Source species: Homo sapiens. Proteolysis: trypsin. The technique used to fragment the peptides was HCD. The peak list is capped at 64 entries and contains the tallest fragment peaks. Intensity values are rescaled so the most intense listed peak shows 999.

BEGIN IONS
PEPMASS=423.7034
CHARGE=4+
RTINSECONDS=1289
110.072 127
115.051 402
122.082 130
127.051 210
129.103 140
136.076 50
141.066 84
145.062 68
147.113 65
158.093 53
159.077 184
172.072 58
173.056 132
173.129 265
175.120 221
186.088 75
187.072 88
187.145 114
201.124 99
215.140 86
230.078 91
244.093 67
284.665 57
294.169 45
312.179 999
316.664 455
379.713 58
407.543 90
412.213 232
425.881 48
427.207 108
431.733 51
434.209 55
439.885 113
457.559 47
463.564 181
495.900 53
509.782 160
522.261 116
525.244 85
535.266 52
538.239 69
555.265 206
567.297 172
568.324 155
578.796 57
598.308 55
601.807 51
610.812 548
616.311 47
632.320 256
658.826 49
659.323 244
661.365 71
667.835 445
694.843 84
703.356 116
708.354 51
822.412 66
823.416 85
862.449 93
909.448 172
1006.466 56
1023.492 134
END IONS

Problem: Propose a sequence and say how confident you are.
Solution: GGGDANSDRPPLQDHR
Assignment confidence: 99%

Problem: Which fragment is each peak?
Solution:
m/z 175.120: y1
m/z 312.179: y2
m/z 427.207: y3
m/z 555.265: y4
m/z 862.449: y7
m/z 431.733: y7(2+)
m/z 509.782: y8(2+)
m/z 567.297: y9(2+)
m/z 610.812: y10(2+)
m/z 407.543: y10(3+)
m/z 667.835: y11(2+)
m/z 703.356: y12(2+)
m/z 115.051: b2
m/z 172.072: b3
m/z 158.093: y1-NH3
m/z 294.169: y2-H2O
m/z 538.239: y4-NH3
m/z 601.807: y10-H2O(2+)
m/z 658.826: y11-H2O(2+)
m/z 659.323: y11-NH3(2+)
m/z 694.843: y12-NH3(2+)
m/z 145.062: int(GD-CO)
m/z 159.077: int(DA-CO)
m/z 173.056: int(GD)
m/z 186.088: int(AN)
m/z 187.072: int(DA)
m/z 230.078: int(GGD)
m/z 244.093: int(QD)
m/z 110.072: immonium H

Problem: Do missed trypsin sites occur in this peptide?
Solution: None were missed.

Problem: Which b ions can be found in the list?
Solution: b2 and b3.